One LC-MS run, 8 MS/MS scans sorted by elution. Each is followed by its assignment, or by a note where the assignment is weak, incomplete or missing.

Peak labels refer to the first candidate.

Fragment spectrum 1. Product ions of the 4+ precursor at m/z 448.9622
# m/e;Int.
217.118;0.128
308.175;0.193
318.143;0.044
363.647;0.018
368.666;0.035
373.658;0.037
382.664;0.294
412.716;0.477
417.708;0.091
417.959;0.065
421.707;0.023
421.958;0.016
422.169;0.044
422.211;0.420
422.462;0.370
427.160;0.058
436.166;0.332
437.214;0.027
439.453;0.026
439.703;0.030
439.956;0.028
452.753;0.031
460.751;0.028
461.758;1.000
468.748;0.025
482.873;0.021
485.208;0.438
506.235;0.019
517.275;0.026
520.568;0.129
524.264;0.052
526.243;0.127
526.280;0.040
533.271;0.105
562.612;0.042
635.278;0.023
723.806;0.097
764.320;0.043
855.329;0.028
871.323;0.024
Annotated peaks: none
What it could be: not identified

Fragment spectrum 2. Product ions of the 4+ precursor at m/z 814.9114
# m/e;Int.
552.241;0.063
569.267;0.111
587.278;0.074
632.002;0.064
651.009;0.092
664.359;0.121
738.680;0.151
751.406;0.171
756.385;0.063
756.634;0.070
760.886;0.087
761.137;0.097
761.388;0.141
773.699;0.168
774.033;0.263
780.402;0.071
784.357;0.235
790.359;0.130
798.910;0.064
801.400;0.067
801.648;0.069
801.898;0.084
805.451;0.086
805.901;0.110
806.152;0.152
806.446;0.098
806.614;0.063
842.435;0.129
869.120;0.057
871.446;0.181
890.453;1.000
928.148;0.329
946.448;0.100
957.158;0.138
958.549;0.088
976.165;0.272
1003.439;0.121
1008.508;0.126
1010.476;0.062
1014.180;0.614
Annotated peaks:
mz,ion
664.359,y13++
632.002,y18+++
651.009,y19+++ +G
780.402,y23+++
842.435,y25+++ +SV
871.446,y26+++ +S
890.453,y27+++ +G
928.148,y28+++ +L
957.158,y29+++ +S
976.165,y30+++ +G
1014.180,y31+++ +N
760.886,y31++++
587.278,b6
569.267,b6-H2O
761.137,y31++++ 13C
761.388,y31++++ 13C2
What it could be:
* SQNGSLGSSVM[+15.9949]AAVGPPRSEGPHHITSTPGVPK as its M+1 isotope (40%)
* SQNGSLGSSVMAAVGPPRSEGPHHITSTP[+15.9949]GVPK as its M+1 isotope (5%)
* something else (55%)
Too few site-determining ions to place the modification firmly.

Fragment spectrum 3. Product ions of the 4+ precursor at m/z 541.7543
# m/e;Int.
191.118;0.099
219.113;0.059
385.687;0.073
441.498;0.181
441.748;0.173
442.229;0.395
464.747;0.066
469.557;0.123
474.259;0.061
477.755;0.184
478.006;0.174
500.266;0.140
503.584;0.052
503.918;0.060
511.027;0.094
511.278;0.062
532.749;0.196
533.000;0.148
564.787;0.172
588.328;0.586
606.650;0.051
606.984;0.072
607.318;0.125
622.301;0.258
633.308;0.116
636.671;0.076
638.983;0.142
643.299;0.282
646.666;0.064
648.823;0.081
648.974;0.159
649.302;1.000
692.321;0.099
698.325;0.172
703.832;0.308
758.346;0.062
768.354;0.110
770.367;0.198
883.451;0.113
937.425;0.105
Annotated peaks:
mz,ion
464.747,y7++
500.266,y8++ +A
564.787,y9++ +E
622.301,y10++ +D
703.832,y11++ +Y
469.557,y11+++
768.354,y12++ +Q[+0.9840]
649.302,y16+++
698.325,y17+++ +F
219.113,b2 +AF
758.346,b7
191.118,a2
What it could be:
* AFTHTAQ[+0.9840]YDEAISDYFRK (90%)

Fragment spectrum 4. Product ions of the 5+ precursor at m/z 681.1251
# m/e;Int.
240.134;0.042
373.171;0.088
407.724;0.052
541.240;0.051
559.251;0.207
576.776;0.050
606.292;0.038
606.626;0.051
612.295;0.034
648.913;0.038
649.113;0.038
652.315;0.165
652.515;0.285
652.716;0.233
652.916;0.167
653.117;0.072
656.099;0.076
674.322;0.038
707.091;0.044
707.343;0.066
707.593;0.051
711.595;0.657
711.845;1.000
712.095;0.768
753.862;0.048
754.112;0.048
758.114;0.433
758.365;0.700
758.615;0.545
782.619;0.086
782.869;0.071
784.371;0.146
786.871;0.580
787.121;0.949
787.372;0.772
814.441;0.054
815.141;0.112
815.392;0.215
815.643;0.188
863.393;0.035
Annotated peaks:
mz,ion
814.441,y8
407.724,y8++
784.371,y15++
606.626,y17+++ +HL
652.315,y30^5
373.171,b4
559.251,b5 +W
612.295,b17+++
863.393,b24+++
240.134,b3-H2O
541.240,b5-H2O
652.515,y30^5 13C
652.716,y30^5 13C2
652.916,y30^5 13C3
What it could be:
* GSLDWPEEERGSGLAHLPSSN[+0.9840]HETPEATLAGR (50%)
* something else (50%)

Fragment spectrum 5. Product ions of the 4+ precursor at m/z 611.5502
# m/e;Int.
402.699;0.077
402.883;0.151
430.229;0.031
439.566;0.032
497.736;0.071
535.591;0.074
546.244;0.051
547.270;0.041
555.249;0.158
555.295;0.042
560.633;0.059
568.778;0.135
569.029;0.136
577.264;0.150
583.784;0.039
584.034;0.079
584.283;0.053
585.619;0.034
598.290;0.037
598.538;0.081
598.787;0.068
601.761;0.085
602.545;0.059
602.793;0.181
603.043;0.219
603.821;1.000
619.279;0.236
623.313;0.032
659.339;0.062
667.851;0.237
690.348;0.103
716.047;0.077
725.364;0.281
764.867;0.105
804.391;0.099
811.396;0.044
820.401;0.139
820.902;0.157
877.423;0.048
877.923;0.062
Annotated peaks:
mz,ion
555.295,y9++
603.821,y10++ +P
402.883,y10+++
667.851,y11++ +Q
725.364,y12++ +D
820.401,y13++ +W[+3.9949]
547.270,y13+++
877.423,y14++ +N
430.229,b4
577.264,b5 +M[+15.9949]
690.348,b6 +I
804.391,b7 +N
402.699,b7++
497.736,b8++ +W[+3.9949]
555.249,b9++ +D
619.279,b10++ +Q
659.339,y11-NH3++
811.396,y13-H2O++
546.244,b9-H2O++
820.902,y13++ 13C
877.923,y14++ 13C
What it could be:
* KETAM[+15.9949]INW[+3.9949]DQPAEAIHNWIR (40%)
* something else (60%)

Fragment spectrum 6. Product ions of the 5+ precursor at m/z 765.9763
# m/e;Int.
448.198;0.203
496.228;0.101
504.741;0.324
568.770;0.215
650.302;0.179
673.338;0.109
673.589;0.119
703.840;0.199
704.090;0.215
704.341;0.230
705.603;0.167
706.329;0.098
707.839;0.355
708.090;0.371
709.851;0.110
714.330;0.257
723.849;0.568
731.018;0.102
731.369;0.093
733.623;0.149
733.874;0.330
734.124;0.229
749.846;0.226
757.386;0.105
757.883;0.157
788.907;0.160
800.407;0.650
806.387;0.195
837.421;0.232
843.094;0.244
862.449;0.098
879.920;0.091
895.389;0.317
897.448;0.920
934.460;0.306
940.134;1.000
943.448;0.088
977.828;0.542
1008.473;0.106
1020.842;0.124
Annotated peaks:
mz,ion
788.907,y14++
800.407,y22+++
843.094,y23+++ +Q
897.448,y24+++ +Y
940.134,y25+++ +Q
977.828,y26+++ +L
1020.842,y27+++ +E
895.389,b8
448.198,b8++
1008.473,b9 +L
504.741,b9++
568.770,b10++ +Q
650.302,b11++ +Y
714.330,b12++ +Q
731.369,y13-H2O++
496.228,b9-NH3++
What it could be:
* LHTN[+0.9840]GNQELQYQPGDHLGVFPGNHEDLVNALIER (40%)
* LHTNGN[+0.9840]QELQYQPGDHLGVFPGNHEDLVNALIER (10%)
* something else (50%)
Too few site-determining ions to place the modification firmly.

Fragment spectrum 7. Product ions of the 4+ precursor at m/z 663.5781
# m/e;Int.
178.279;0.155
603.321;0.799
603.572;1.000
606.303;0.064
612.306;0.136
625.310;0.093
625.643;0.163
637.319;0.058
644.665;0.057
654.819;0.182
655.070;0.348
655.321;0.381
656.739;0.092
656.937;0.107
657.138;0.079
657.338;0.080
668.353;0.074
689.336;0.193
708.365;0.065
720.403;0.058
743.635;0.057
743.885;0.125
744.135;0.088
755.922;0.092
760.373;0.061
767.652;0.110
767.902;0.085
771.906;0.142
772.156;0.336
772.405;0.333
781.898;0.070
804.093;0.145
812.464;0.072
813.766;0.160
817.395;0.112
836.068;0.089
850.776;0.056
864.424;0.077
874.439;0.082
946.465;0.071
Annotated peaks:
mz,ion
689.336,y6
760.373,y7 +A
817.395,y8 +G
708.365,b12++
781.898,b13++ +F
874.439,b15++ +GQ
612.306,b16+++ +S
946.465,b17++ +G
What it could be:
* AFGHLFRPDNFIFGQSGAGNNWAK (90%)

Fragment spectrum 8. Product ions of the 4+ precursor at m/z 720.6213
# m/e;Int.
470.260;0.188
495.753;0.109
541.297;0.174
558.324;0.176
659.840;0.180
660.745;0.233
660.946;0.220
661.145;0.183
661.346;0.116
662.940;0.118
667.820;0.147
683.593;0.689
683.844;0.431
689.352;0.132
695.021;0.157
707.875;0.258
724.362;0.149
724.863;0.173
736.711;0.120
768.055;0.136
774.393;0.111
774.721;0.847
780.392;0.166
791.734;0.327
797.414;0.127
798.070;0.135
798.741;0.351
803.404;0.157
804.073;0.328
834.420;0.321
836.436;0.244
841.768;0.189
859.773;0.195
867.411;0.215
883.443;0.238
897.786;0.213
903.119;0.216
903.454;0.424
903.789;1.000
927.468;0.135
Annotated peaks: none
What it could be: no confident match

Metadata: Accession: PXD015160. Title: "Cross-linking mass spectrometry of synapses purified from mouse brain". The sample originates from Mus musculus. Cross-linking mass spectrometry of mouse hippocampal synaptosomes cross-linked with DSSO to map synaptic protein complexes. Three biologically independent replicates were analysed, each fractionated by strong cation exchange. The sample: material: hippocampal synaptosomes; treatment: DSSO cross-linking. The enzyme used for digestion was trypsin. Fragment spectra were generated by CID and measured on LTQ Orbitrap.